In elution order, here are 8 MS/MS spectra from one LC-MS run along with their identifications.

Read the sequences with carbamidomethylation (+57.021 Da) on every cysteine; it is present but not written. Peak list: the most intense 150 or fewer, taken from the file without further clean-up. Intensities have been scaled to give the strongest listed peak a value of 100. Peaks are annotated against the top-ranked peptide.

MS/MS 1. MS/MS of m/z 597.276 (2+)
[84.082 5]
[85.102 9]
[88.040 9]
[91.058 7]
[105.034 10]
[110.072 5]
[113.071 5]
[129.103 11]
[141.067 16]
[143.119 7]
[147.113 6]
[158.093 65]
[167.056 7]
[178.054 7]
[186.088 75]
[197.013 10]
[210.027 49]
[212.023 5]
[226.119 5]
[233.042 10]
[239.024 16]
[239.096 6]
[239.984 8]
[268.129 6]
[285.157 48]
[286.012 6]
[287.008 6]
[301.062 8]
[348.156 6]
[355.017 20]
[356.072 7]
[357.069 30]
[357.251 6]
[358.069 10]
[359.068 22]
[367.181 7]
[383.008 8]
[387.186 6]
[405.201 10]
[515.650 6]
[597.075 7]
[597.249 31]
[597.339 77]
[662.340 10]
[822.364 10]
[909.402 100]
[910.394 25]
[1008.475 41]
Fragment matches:
147.113	y1 +K
405.201	y3 +EE
662.340	y6 +GSI
822.364	y7 +C
909.402	y8 +S
1008.475	y9 +V
186.088	b2 +NA
285.157	b3 +V
129.103	y1-H2O
387.186	y3-H2O
268.129	b3-NH3
158.093	a2
84.082	K-NH3 immonium
Possible sequences: {"NAVSCGSIEEK": "99%"}
Formula: C47H80N14O20S
Monoisotopic mass: 1192.5394 Da
Residues whose order the peaks leave open: N1-A2, G6-I8

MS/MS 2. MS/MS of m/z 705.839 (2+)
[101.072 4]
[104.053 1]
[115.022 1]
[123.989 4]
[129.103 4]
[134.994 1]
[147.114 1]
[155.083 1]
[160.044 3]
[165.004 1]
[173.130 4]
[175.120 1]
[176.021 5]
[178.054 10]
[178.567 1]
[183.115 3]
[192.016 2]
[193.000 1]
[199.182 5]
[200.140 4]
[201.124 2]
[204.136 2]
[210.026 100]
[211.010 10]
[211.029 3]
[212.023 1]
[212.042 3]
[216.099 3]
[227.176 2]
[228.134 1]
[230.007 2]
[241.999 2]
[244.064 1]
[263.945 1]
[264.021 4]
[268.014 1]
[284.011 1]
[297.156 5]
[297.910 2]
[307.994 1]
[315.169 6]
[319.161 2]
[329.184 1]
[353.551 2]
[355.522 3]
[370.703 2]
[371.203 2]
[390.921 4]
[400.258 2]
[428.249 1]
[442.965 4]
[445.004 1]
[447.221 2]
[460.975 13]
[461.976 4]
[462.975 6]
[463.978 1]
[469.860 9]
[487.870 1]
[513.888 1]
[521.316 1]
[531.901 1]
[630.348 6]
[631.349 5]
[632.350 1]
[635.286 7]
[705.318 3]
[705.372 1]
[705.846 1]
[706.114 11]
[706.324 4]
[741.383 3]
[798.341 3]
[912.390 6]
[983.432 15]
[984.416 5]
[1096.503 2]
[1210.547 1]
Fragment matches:
147.114	y1 +K
204.136	y2 +G
319.161	y3 +D
447.221	y4 +Q
635.286	y6 +GM
798.341	y7 +Y
912.390	y8 +N
983.432	y9 +A
1096.503	y10 +I
1210.547	y11 +N
201.124	b2 +VT
315.169	b3 +N
428.249	b4 +I
129.103	y1-H2O
183.115	b2-H2O
297.156	b3-H2O
173.130	a2
400.258	a4
329.184	internal TNI
101.072	Q immonium
104.053	M immonium
Possible sequences: {"VTNIANYGMQDGK": "99%"}
Formula: C59H95N17O21S
Monoisotopic mass: 1409.6609 Da
Residues whose order the peaks leave open: V1-T2, G8-M9

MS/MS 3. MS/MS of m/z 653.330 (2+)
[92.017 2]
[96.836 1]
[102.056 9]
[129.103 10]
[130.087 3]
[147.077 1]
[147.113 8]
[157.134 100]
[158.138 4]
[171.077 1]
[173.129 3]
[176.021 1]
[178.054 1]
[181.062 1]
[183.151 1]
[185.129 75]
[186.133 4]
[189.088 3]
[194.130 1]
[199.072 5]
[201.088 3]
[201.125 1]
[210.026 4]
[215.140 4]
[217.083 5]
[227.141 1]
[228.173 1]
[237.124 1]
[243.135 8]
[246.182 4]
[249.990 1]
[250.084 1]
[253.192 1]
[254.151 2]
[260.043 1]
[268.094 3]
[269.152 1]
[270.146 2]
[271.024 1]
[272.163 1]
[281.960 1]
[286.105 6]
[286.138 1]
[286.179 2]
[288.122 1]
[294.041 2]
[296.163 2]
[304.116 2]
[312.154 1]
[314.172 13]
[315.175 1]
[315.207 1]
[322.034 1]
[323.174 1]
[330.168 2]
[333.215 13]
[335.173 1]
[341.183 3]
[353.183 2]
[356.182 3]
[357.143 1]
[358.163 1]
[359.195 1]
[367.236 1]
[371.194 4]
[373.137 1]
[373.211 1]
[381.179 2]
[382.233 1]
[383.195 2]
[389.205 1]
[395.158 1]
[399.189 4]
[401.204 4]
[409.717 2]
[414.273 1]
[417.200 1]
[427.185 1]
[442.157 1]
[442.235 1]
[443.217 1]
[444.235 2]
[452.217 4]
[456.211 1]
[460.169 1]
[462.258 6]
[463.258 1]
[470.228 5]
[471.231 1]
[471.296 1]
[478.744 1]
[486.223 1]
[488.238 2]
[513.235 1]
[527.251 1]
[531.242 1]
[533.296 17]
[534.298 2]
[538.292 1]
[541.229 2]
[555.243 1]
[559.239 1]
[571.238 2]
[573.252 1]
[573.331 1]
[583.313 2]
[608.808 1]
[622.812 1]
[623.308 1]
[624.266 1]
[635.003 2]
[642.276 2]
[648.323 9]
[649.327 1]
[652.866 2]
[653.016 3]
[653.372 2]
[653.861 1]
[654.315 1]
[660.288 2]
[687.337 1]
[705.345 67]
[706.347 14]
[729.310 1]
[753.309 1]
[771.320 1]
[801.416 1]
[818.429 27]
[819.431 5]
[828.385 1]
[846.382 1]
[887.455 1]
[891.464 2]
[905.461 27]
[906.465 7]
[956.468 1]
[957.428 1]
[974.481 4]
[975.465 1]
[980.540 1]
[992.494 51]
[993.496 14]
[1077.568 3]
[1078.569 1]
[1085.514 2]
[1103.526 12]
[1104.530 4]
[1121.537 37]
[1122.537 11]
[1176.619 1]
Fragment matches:
147.113	y1 +K
246.182	y2 +V
333.215	y3 +S
462.258	y4 +E
533.296	y5 +A
648.323	y6 +D
705.345	y7 +G
818.429	y8 +L
409.717	y8 2+
905.461	y9 +S
992.494	y10 +S
1121.537	y11 +E
185.129	b2 +AL
314.172	b3 +E
401.204	b4 +S
488.238	b5 +S
129.103	y1-H2O
130.087	y1-NH3
228.173	y2-H2O
315.207	y3-H2O
687.337	y7-H2O
887.455	y9-H2O
974.481	y10-H2O
975.465	y10-NH3
1103.526	y11-H2O
608.808	y12-H2O 2+
296.163	b3-H2O
383.195	b4-H2O
470.228	b5-H2O
583.313	b6-H2O
157.134	a2
286.179	a3
373.211	a4
173.129	internal SL-CO
189.088	internal ES-CO
199.072	internal ES-H2O
201.088	internal AE
201.125	internal SL
215.140	internal LE-CO
217.083	internal ES
243.135	internal LE
286.105	internal ESS-H2O
288.122	internal AES
304.116	internal ESS
312.154	internal LES-H2O
330.168	internal LES
373.137	internal GDAE
417.200	internal LESS
102.056	E immonium
158.138	a2 13C
186.133	b2 13C
315.175	b3 13C
463.258	y4 13C
471.231	b5-H2O 13C
534.298	y5 13C
649.327	y6 13C
706.347	y7 13C
819.431	y8 13C
906.465	y9 13C
993.496	y10 13C
1104.530	y11-H2O 13C
1122.537	y11 13C
Possible sequences: {"ALESSLGDAESVK": "99%"}
Formula: C54H92N14O23
Monoisotopic mass: 1304.6460 Da
Residues whose order the peaks leave open: A1-L2

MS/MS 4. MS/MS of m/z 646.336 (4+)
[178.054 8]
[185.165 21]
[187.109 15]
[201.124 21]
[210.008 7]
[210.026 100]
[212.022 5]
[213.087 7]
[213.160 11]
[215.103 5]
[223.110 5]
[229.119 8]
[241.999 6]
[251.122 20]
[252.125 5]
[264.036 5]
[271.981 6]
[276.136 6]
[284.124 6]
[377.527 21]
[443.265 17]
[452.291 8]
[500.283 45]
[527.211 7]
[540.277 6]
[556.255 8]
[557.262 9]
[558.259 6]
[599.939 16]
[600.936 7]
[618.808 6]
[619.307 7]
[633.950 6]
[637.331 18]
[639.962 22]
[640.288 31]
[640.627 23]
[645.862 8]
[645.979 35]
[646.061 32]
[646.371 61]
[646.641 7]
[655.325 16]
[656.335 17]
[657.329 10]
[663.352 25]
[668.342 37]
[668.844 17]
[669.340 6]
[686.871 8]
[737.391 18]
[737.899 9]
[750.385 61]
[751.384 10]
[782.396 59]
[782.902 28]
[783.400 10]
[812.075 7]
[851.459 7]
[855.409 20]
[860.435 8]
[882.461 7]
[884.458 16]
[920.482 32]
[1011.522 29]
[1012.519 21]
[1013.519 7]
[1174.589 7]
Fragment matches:
443.265	y4
500.283	y5 +G
663.352	y6 +Y
750.385	y7 +S
920.482	y9 +GL
618.808	b12 2+
668.342	b13 2+ +V
782.396	b15 2+ +ID
860.435	b17 2+ +VG
201.124	y2-NH3
1174.589	b23-NH3 2+
284.124	internal APD
619.307	b12 2+ 13C
668.844	b13 2+ 13C
669.340	b13 2+ 13C2
751.384	y7 13C
782.902	b15 2+ 13C
783.400	b15 2+ 13C2
Possible sequences: {"ANKDNKGPQAPDVIDVGLSYGPQAK": "90%"}
Formula: C112H180N32O38
Monoisotopic mass: 2581.3136 Da
Residues whose order the peaks leave open: A1-D12, I14-D15, P22-K25

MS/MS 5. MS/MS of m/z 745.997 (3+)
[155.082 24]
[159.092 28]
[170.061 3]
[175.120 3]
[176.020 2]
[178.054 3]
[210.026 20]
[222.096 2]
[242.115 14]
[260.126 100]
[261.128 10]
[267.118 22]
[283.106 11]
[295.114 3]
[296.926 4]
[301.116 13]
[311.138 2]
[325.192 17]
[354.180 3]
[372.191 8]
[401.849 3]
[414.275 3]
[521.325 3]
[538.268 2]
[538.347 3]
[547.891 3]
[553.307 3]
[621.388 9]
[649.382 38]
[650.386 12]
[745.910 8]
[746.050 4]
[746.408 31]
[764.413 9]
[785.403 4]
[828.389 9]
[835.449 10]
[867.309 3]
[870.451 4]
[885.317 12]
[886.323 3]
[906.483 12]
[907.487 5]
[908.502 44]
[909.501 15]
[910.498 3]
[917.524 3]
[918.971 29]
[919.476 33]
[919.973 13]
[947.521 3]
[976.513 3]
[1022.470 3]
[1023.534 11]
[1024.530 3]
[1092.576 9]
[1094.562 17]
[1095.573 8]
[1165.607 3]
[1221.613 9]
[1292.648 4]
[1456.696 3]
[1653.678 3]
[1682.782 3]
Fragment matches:
260.126	y3 +PGS
908.502	y9
1023.534	y10 +D
1094.562	y11 +A
1165.607	y12 +A
1682.782	y16
295.114	b2 +MY
885.317	b8
242.115	y3-H2O
867.309	b8-H2O
267.118	a2
155.082	internal PG
325.192	internal PVQ
521.325	internal PARPV
649.382	internal PARPVQ
159.092	W immonium
261.128	y3 13C
650.386	internal PARPVQ 13C
886.323	b8 13C
909.501	y9 13C
910.498	y9 13C2
1024.530	y10 13C
1095.573	y11 13C
Possible sequences: {"MYDGSMAEWAADPARPVQPGS": "90%"}
Formula: C96H142N26O32S2
Monoisotopic mass: 2234.9725 Da
Residues whose order the peaks leave open: M1-Y2, D3-S5, M6-E8, P13-Q18, P19-S21

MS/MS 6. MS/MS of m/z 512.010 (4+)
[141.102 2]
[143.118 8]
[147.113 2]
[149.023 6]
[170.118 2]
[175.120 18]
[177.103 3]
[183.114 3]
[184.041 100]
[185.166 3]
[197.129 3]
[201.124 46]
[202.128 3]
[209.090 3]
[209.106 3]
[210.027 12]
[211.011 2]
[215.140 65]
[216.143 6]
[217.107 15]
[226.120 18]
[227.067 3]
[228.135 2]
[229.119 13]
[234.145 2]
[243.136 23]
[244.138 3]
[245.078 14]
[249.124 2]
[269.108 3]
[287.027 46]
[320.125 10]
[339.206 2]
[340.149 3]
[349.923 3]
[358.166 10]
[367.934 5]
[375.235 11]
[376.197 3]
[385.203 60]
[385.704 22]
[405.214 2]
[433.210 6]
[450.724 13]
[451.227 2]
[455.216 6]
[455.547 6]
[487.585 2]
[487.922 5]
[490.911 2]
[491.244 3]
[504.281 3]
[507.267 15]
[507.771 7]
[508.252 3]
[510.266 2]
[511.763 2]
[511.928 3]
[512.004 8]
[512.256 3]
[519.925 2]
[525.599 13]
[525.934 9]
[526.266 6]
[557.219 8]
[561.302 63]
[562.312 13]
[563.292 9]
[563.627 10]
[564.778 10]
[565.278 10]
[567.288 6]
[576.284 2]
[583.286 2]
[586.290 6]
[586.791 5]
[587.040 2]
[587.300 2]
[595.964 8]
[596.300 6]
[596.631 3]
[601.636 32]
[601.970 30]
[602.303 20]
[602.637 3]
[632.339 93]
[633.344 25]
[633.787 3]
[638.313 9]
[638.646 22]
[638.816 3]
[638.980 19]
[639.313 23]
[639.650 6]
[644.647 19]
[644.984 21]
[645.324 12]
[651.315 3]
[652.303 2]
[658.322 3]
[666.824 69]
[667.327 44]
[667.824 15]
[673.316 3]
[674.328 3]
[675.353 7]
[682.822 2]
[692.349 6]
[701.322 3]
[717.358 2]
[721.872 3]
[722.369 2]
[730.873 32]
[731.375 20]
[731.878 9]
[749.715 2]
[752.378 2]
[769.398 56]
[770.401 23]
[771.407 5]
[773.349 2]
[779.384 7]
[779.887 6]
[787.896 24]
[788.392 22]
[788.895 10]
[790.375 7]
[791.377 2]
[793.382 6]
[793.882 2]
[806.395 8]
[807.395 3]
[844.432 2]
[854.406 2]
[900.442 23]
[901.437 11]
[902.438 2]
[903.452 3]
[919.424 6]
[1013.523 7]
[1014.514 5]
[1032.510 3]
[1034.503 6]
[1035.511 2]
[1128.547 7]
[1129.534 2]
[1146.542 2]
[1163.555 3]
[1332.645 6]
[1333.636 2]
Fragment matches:
175.120	y1 +R
375.235	y3 +SI
504.281	y4 +E
561.302	y5 +G
632.339	y6 +A
769.398	y7 +H
385.203	y7 2+
900.442	y8 +M
450.724	y8 2+
1013.523	y9 +L
507.267	y9 2+
1128.547	y10 +D
564.778	y10 2+
638.313	y11 2+ +F
1332.645	y12 +G
666.824	y12 2+
730.873	y13 2+ +K
487.585	y13 3+
787.896	y14 2+ +N
525.599	y14 3+
844.432	y15 2+ +I
563.292	y15 3+
601.636	y16 3+ +D
644.647	y17 3+ +E
243.136	b2 +LE
358.166	b3 +D
1032.510	b9
752.378	y7-NH3
376.197	y7-H2O 2+
721.872	y13-H2O 2+
779.384	y14-NH3 2+
340.149	b3-H2O
215.140	a2
183.114	internal SI-H2O
201.124	internal SI
209.106	internal HA
227.067	internal ED-H2O
228.135	internal IN
229.119	internal DI
245.078	internal ED
269.108	internal MH
320.125	internal GFD
433.210	internal GFDL
202.128	internal SI 13C
216.143	a2 13C
244.138	b2 13C
385.704	y7 2+ 13C
451.227	y8 2+ 13C
507.771	y9 2+ 13C
525.934	y14 3+ 13C
526.266	y14 3+ 13C2
563.627	y15 3+ 13C
565.278	y10 2+ 13C
601.970	y16 3+ 13C
602.303	y16 3+ 13C2
602.637	y16 3+ 13C3
633.344	y6 13C
638.816	y11 2+ 13C
644.984	y17 3+ 13C
645.324	y17 3+ 13C2
667.327	y12 2+ 13C
667.824	y12 2+ 13C2
722.369	y13-H2O 2+ 13C
731.375	y13 2+ 13C
731.878	y13 2+ 13C2
770.401	y7 13C
771.407	y7 13C2
779.887	y14-NH3 2+ 13C
788.392	y14 2+ 13C
788.895	y14 2+ 13C2
Possible sequences: {"LEDINKGFDLMHAGESIR": "99%"}
Formula: C88H141N25O29S
Monoisotopic mass: 2044.0048 Da
Residues whose order the peaks leave open: S16-I17

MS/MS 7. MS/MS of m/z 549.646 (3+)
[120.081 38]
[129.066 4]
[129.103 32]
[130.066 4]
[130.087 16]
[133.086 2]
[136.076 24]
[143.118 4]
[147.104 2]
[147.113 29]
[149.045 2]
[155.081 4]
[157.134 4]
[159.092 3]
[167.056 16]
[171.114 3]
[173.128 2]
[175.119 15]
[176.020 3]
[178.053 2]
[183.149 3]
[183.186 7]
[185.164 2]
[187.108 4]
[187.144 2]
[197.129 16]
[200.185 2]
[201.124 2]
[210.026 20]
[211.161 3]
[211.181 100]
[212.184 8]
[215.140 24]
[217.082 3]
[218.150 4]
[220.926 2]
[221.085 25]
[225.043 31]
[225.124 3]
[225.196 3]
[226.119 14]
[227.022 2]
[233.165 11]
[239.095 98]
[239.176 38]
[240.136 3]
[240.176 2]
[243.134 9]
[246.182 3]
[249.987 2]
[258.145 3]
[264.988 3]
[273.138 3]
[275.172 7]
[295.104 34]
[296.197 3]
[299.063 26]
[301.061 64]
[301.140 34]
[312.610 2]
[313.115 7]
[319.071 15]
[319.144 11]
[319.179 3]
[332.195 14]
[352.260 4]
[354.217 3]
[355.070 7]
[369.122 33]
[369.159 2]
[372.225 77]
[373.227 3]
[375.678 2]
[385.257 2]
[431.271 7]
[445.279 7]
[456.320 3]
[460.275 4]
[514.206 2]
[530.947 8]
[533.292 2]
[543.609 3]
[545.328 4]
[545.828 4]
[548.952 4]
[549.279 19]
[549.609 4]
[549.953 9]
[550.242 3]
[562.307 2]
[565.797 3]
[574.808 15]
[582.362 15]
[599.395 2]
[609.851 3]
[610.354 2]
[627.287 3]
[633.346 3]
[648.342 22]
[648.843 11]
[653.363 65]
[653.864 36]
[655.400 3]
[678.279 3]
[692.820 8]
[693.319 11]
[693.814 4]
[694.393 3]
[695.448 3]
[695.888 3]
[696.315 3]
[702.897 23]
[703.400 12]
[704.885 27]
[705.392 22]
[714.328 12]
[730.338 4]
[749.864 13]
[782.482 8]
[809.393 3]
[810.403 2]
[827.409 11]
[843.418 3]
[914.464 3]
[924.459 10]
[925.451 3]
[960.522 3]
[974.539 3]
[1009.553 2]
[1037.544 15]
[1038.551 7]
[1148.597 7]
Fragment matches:
147.113	y1 +K
275.172	y2 +Q
332.195	y3 +G
445.279	y4 +I
431.271	y7 2+ +RFI
545.328	y9 2+ +LD
609.851	y10 2+ +E
653.363	y11 2+ +S
702.897	y12 2+ +V
243.134	b2 +EI
129.103	y1-H2O
130.087	y1-NH3
258.145	y2-NH3
694.393	y12-NH3 2+
225.124	b2-H2O
215.140	a2
120.081	F immonium
545.828	y9 2+ 13C
610.354	y10 2+ 13C
653.864	y11 2+ 13C
703.400	y12 2+ 13C
Possible sequences: {"EIVSELDRFIIGQK": "90%"}
Formula: C74H123N19O23
Monoisotopic mass: 1645.9039 Da
Residues whose order the peaks leave open: E1-I2, L6-D7, R8-I10

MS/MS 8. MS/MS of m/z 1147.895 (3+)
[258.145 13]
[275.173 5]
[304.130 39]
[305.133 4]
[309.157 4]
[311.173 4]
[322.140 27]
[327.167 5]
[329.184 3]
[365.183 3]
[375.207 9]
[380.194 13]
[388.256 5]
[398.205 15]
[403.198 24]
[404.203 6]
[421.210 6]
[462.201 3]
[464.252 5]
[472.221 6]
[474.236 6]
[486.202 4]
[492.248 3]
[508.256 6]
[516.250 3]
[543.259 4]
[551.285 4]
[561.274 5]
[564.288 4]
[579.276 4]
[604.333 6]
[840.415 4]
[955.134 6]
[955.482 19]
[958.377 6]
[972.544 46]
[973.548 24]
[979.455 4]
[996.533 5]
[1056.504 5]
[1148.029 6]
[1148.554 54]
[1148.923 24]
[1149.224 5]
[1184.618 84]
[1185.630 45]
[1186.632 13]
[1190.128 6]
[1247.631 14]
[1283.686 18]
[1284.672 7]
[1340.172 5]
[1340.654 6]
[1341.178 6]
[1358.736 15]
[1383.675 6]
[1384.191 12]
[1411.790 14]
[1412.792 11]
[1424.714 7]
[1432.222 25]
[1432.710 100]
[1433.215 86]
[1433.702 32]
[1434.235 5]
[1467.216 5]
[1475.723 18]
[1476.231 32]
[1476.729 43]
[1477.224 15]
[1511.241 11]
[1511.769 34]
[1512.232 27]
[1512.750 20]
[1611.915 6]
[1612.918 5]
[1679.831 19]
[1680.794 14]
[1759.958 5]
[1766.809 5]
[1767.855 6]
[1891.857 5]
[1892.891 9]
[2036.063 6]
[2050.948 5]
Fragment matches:
275.173	y2 +QK
388.256	y3 +L
604.333	y5 +SE
972.544	y9
1184.618	y11 +PD
1283.686	y12 +V
1411.790	y13 +K
1611.915	y15 +SI
1340.172	y23 2+
1383.675	y24 2+ +S
1432.222	y25 2+ +P
1475.723	y26 2+ +S
1511.241	y27 2+ +A
322.140	b3 +AYS
421.210	b4 +V
492.248	b5 +A
579.276	b6 +S
258.145	y2-NH3
1467.216	y26-NH3 2+
304.130	b3-H2O
403.198	b4-H2O
474.236	b5-H2O
561.274	b6-H2O
464.252	a5
551.285	a6
486.202	internal PSWD
305.133	b3-H2O 13C
404.203	b4-H2O 13C
973.548	y9 13C
1185.630	y11 13C
1186.632	y11 13C2
1412.792	y13 13C
1476.231	y26 2+ 13C
1476.729	y26 2+ 13C2
1477.224	y26 2+ 13C3
1612.918	y15 13C
Possible sequences: {"AYSVASPSWDDEVEFFSIKVPDGPLTSELQK": "90%"}
Formula: C157H233N35O52
Monoisotopic mass: 3440.6664 Da
Residues whose order the peaks leave open: A1-S3, W9-F16, S17-I18, P21-D22, G23-T26, S27-E28, Q30-K31

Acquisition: Digestion was done with trypsin. MS/MS acquired on Q Exactive.